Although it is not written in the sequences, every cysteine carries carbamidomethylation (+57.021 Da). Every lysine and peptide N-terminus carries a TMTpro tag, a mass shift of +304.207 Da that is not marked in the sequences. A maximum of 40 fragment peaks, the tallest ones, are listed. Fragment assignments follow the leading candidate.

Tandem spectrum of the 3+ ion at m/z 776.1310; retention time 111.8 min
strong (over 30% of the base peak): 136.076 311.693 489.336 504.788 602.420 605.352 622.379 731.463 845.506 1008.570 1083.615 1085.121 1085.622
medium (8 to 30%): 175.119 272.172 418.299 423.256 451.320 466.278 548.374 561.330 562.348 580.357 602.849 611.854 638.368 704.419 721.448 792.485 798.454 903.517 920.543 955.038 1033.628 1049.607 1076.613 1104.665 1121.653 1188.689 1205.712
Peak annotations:
immonium Y	136.076
y1	175.119
y2	272.172
y5++	311.693
b1	418.299
b2	489.336
b3	602.420
y5-NH3	605.352
y5	622.379
y6-NH3	704.419
y6	721.448
b4	731.463
y7	792.485
y14++	798.454
b5	845.506
y8-NH3	903.517
y8	920.543
y17++	955.038
b6	1008.570
y9	1033.628
y10	1104.665
b7	1121.653
y11-NH3	1188.689
y11	1205.712
Best hit: LALENYITALQAVPPRPR, very likely
PTMs: only the fixed ones
Elemental formula: C100[13C]7H177N27[15N]2O28
Calculated monoisotopic mass: 2325.3493 Da
Precursor error: +9.4 ppm
Intensity explained: 67%
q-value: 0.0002

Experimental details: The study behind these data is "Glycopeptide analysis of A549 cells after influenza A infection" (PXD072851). Experimental condition: organism: Homo sapiens; influenza A virus; strain: A549; material: cells; fraction: F13. enzyme=trypsin. Ions fragmented via HCD.